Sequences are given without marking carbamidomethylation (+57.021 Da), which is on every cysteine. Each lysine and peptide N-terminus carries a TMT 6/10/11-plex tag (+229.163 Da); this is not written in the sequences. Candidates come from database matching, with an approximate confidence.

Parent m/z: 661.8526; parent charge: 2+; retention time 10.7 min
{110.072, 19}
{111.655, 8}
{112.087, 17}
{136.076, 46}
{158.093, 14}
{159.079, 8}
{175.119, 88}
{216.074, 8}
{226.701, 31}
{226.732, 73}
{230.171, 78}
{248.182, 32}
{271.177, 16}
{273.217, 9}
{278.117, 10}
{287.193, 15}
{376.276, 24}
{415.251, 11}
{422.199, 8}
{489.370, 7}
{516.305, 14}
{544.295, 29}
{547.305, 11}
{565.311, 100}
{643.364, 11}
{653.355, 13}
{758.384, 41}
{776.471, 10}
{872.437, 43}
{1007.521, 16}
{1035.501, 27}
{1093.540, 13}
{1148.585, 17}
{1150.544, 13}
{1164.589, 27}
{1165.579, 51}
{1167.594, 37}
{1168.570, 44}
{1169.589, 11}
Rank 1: GQEVDGGYLR (prob. 0.99)
PTMs: only the fixed ones; Elemental formula: C54[13C]4H92N15[15N]O19; Matched intensity: 55%; Bonds covered: 8 of 9; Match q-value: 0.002; Neutral mass: 1321.691 Da
Fragment matches: 112.087 = imm R-NH3; 136.076 = imm Y; 158.093 = y1-NH3; 175.119 = y1; 230.171 = intact tag; 271.177 = y2-NH3; 278.117 = GGY internal; 287.193 = b1; 415.251 = b2; 516.305 = a3; 544.295 = b3; 565.311 = y5; 643.364 = b4; 758.384 = b5; 872.437 = b7; 1035.501 = b8; 1148.585 = b9

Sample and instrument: Material from Arabidopsis thaliana was analysed. Recorded for this sample: material: whole seedlings. The protein sample was treated with trypsin for digestion. Fragmentation by HCD; spectra measured on Q Exactive.